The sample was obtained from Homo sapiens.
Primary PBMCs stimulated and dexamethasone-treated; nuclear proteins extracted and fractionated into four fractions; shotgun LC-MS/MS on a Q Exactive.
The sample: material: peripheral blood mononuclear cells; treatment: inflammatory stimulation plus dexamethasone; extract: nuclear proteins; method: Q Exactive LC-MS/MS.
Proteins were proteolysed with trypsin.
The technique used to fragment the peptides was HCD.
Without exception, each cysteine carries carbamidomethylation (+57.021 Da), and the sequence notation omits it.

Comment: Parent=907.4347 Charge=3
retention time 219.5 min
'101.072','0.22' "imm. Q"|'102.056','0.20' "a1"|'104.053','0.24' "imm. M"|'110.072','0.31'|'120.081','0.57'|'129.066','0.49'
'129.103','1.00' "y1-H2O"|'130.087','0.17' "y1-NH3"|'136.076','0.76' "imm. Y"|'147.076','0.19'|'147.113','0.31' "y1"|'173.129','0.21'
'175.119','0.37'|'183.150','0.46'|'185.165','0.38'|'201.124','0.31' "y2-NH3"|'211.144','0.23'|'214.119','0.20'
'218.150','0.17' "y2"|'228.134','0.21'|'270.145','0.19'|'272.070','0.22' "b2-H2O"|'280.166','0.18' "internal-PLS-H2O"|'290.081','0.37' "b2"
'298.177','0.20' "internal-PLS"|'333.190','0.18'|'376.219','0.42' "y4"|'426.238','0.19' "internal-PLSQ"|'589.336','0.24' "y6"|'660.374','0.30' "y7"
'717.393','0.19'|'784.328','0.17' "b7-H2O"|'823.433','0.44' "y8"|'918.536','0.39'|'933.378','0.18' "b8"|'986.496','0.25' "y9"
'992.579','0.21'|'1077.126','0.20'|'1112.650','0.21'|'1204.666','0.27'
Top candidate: ECPLSQSMISSIVNSTYYANVSAAK
Confidence: 90%
Molecular formula: C116H186N30O41S2; Calculated mass: 2719.2833 Da; Precursor error: -0.4 ppm; Matched intensity: 55%; Bonds covered: 9 of 24; Observed mass: 2719.282 Da